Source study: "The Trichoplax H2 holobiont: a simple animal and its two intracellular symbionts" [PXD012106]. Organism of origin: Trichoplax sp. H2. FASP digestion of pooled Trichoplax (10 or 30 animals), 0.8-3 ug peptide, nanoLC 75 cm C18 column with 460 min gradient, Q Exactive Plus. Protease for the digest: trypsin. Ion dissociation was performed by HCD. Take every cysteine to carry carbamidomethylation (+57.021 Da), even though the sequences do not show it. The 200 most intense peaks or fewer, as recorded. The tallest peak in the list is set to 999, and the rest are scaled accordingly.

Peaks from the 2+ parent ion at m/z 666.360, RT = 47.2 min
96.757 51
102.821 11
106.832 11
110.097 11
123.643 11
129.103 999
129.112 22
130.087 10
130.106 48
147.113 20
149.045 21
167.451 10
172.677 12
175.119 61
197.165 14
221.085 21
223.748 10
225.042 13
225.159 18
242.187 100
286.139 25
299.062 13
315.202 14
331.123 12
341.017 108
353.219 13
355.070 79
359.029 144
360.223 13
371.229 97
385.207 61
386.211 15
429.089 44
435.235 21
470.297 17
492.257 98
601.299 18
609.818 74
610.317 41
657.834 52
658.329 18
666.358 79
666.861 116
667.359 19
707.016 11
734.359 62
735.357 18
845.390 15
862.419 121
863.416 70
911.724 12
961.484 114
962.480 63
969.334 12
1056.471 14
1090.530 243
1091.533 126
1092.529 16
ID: IKEVQNQGPYR
Match confidence: 99%
Modifications: none
Theoretical neutral mass: 1330.6993 Da
Bond coverage: 8 of 10
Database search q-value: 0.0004
Protein match: Fatty acid synthase (TRIADDRAFT_31339, B3S912)
Residues the ladder does not order: N6-Q7, P9-Y10
Ions assigned: 129.112: imm(R), 175.119: y(1), 225.159: b(2)-17, 242.187: b(2), 353.219: b(3)-18, 371.229: b(3), 435.235: y(3), 470.297: b(4), 492.257: y(4), 601.299: y(10)-17^2, 609.818: y(10)^2, 610.317: y(10)^2 isotope, 666.358: prec^2, 666.861: prec^2 isotope, 667.359: prec^2 2nd isotope, 734.359: y(6), 735.357: y(6) isotope, 845.390: y(7)-17, 862.419: y(7), 863.416: y(7) isotope, 961.484: y(8), 962.480: y(8) isotope, 1090.530: y(9), 1091.533: y(9) isotope, 1092.529: y(9) 2nd isotope